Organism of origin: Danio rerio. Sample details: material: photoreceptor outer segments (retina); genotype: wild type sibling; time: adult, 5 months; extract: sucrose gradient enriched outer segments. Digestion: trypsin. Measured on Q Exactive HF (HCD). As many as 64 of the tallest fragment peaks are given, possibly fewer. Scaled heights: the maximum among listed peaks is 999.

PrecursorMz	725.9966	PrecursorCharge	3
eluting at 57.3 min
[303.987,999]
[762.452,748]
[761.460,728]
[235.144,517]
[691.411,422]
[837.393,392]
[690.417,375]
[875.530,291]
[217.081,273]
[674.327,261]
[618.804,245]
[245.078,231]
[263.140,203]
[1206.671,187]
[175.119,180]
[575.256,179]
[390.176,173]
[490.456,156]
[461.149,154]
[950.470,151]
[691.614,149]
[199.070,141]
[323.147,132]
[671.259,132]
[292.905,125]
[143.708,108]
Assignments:
* 390.176 = y(3) +HAY
* 575.256 = y(5) +AN
* 674.327 = y(6) +V
* 837.393 = y(7) +Y
* 950.470 = y(8) +L
* 263.140 = b(2) +YV
* 235.144 = a(2)
* 323.147 = internal ANH
Top candidate: YVSSGTC(cam)GAAGQSLYVANHAY
Certainty: 0.90
Mods: carbamidomethylation on C7; Formula: C94H138N26O32S; Intensity explained: 26%; Bonds covered: 6 of 20; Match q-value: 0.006; Source protein: Fructose-bisphosphate aldolase C-B (aldocb, Q8JH70); Taxon: Danio rerio; Observed mass: 2174.968 Da